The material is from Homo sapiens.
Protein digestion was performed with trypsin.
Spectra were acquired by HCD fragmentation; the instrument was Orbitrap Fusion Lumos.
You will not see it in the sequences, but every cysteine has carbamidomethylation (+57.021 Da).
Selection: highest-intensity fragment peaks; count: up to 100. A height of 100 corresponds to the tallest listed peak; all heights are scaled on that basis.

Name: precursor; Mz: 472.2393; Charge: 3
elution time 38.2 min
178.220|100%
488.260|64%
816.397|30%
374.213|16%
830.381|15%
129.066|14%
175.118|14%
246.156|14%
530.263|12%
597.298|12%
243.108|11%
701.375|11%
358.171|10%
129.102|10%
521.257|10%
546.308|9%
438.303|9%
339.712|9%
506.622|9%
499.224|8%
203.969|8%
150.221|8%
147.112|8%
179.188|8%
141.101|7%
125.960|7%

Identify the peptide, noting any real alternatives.
GAIDK(+114.04)DNVNQAR [0.99]

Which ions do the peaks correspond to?
129.066 b2+ | 175.118 y1+ | 246.156 y2+ | 374.213 y3+ | 488.260 y4+ | 521.257 b9++ | 701.375 y6+ | 816.397 y7+